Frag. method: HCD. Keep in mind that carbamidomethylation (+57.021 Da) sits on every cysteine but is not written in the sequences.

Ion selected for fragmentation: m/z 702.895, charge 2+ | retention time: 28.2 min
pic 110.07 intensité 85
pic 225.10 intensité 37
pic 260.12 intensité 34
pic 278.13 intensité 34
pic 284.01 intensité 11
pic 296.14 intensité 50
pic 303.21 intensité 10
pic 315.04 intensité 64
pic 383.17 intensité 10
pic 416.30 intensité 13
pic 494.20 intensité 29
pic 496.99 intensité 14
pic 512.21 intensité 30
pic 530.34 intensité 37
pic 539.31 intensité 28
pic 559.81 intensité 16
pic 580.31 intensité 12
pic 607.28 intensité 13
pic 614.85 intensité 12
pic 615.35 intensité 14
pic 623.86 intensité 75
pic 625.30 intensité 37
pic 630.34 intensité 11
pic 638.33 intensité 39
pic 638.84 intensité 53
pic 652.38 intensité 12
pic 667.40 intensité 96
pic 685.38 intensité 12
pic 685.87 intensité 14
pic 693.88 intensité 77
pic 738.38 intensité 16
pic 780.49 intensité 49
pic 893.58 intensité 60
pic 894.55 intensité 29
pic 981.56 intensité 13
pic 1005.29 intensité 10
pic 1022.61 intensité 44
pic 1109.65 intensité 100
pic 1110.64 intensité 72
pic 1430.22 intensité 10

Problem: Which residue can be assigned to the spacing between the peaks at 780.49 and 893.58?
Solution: The gap is 113.09, which matches leucine or isoleucine (L/I), residue mass 113.08.

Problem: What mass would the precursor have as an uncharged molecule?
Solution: By the relation M = (m/z − 1.00728) × 2, M is 1403.775 Da.

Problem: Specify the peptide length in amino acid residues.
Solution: Peptide length = 12 residues.

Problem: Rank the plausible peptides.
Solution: ASHSELIHNLRK
Conf.: confident, 99%

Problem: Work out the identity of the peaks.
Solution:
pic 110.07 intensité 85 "imm(H)"
pic 225.10 intensité 37 "int. SH"
pic 260.12 intensité 34 "none"
pic 278.13 intensité 34 "b3-18"
pic 284.01 intensité 11 "none"
pic 296.14 intensité 50 "b3"
pic 303.21 intensité 10 "y2"
pic 315.04 intensité 64 "none"
pic 383.17 intensité 10 "b4"
pic 416.30 intensité 13 "y3"
pic 494.20 intensité 29 "b5-18"
pic 496.99 intensité 14 "none"
pic 512.21 intensité 30 "b5"
pic 530.34 intensité 37 "y4"
pic 539.31 intensité 28 "none"
pic 559.81 intensité 16 "none"
pic 580.31 intensité 12 "none"
pic 607.28 intensité 13 "b6-18"
pic 614.85 intensité 12 "y10-18^2"
pic 615.35 intensité 14 "y10-17^2"
pic 623.86 intensité 75 "y10^2"
pic 625.30 intensité 37 "b6"
pic 630.34 intensité 11 "none"
pic 638.33 intensité 39 "none"
pic 638.84 intensité 53 "none"
pic 652.38 intensité 12 "none"
pic 667.40 intensité 96 "y5"
pic 685.38 intensité 12 "none"
pic 685.87 intensité 14 "none"
pic 693.88 intensité 77 "prec-18^2"
pic 738.38 intensité 16 "b7"
pic 780.49 intensité 49 "y6"
pic 893.58 intensité 60 "y7"
pic 894.55 intensité 29 "none"
pic 981.56 intensité 13 "none"
pic 1005.29 intensité 10 "none"
pic 1022.61 intensité 44 "y8"
pic 1109.65 intensité 100 "y9"
pic 1110.64 intensité 72 "none"
pic 1430.22 intensité 10 "none"

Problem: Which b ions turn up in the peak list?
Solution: b3, b4, b5, b6 and b7.

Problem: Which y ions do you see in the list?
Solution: y2, y3, y4, y5, y6, y7, y8, y9 and y10.

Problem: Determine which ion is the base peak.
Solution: m/z 1109.65 = y9; the last 9 residues (SELIHNLRK), charge 1+.

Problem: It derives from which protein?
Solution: Protein-L-isoaspartate(D-aspartate) O-methyltransferase (PCMT1, P22061), residues 8 to 19.